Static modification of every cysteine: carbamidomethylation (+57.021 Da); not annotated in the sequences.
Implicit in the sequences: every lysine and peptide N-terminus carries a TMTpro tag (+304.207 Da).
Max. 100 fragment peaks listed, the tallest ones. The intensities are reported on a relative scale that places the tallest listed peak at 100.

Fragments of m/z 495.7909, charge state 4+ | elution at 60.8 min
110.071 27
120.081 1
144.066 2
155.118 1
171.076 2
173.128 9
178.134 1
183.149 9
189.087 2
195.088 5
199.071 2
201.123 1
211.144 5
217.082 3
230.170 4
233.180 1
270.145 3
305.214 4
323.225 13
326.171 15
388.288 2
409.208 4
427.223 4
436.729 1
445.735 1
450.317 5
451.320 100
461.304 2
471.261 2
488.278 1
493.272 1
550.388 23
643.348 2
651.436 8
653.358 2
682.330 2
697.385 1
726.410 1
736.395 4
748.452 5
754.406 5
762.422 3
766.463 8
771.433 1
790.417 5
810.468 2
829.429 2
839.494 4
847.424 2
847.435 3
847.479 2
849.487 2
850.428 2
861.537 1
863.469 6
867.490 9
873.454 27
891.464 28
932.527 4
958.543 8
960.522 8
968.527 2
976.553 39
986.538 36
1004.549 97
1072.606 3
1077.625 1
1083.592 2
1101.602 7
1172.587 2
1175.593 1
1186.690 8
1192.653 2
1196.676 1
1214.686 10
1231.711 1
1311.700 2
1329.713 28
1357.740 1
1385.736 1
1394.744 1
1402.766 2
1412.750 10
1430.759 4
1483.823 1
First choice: HGGSFTLPLDTVK (99%)
Modified residues: only the fixed ones
Precursor mass error: +0.4 ppm
Source protein: Microtubule-associated protein 2 (Map2, P15146)
Location: 318-330
Taxon: Rattus norvegicus
Measured neutral mass: 1979.134 Da
Peptide ends: one end was not made by the enzyme
Annotated peaks:
m/z 451.32: y1
m/z 1004.55: b7
m/z 976.55: a7
m/z 986.54: b7-H2O
m/z 1329.71: b10
m/z 891.46: b6
m/z 873.45: b6-H2O
m/z 110.07: H immonium
m/z 550.39: y2
m/z 326.17: internal PLD
m/z 1214.69: b9
m/z 1412.75: b11-H2O
m/z 173.13: internal TV-CO
m/z 183.15: internal LP-CO
m/z 766.46: y4
m/z 1186.69: a9
m/z 651.44: y3
m/z 1101.60: b8
m/z 863.47: a6
m/z 211.14: internal LP
m/z 790.42: b5
m/z 748.45: y4-H2O
m/z 1430.76: b11
m/z 305.21: tag ion
m/z 762.42: a5
m/z 217.08: internal DT
m/z 189.09: internal DT-CO
m/z 1083.59: b8-H2O
m/z 199.07: internal DT-H2O
m/z 1402.77: a11
m/z 643.35: b4
m/z 1311.70: b10-H2O
m/z 201.12: internal TV
m/z 120.08: F immonium
m/z 861.54: y5-H2O
m/z 1196.68: b9-H2O

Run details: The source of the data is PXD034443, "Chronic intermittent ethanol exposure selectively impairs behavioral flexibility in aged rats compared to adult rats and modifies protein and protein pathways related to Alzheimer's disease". Sampled organism(s): Rattus norvegicus. Proteolysis was carried out with trypsin. The data come from Q Exactive HF.